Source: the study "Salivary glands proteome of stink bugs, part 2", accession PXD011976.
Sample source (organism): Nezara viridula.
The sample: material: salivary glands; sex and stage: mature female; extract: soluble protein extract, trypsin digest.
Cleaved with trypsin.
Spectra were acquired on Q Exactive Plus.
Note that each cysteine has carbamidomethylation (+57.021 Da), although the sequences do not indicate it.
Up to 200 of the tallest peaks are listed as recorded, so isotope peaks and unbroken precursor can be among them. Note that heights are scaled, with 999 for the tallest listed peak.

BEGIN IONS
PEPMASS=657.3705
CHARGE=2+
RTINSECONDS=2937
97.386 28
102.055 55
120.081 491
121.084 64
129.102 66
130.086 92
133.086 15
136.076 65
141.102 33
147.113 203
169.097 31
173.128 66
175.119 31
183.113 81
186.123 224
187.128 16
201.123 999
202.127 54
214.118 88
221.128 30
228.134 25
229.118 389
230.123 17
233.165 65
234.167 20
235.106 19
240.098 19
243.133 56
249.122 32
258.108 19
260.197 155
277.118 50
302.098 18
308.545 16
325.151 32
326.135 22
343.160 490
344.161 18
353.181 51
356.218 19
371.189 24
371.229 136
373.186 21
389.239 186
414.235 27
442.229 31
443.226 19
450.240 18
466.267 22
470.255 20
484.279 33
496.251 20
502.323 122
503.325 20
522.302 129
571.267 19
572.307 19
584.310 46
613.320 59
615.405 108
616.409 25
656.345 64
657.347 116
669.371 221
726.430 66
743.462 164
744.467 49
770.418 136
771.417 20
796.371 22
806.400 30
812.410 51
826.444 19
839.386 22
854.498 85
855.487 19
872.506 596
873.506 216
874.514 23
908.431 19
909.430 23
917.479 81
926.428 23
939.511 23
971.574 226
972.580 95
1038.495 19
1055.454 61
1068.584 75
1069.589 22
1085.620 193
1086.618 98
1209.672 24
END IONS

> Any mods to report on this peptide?
Negative.

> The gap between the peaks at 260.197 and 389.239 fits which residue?
The gap comes to 129.042. The residue that fits is glutamate (E), residue mass 129.043.

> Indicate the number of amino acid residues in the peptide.
11 amino acid residues.

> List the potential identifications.
DLNVEQLIEIK (0.99)

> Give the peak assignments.
102.055: imm E | 129.102: y1-H2O | 130.086: y1-NH3 | 147.113: y1 | 186.123: internal NV-CO | 187.128: internal NV-CO iso1 | 201.123: a2 | 202.127: a2 iso1 | 214.118: internal NV | 228.134: internal LN | 229.118: b2 | 230.123: b2 iso1 | 240.098: internal EQ-H2O | 243.133: internal IE | 258.108: internal EQ | 260.197: y2 | 325.151: b3-H2O | 326.135: b3-NH3 | 343.160: b3 | 344.161: b3 iso1 | 353.181: internal EQL-H2O | 356.218: internal LIE | 371.189: internal EQL | 371.229: y3-H2O | 389.239: y3 | 414.235: a4 | 442.229: b4 | 484.279: internal EQLI | 502.323: y4 | 503.325: y4 iso1 | 571.267: b5 | 615.405: y5 | 616.409: y5 iso1 | 743.462: y6 | 744.467: y6 iso1 | 812.410: b7 | 854.498: y7-H2O | 855.487: y7-NH3 | 872.506: y7 | 873.506: y7 iso1 | 874.514: y7 iso2 | 971.574: y8 | 972.580: y8 iso1 | 1068.584: y9-NH3 | 1069.589: y9-NH3 iso1 | 1085.620: y9 | 1086.618: y9 iso1
Looks chimeric with: IGSHTIDDSEFTFSIFR (3+), giving 175.119: y1 | 496.251: b5 | 522.302: y4 | 669.371: y5 | 770.418: y6 | 839.386: b8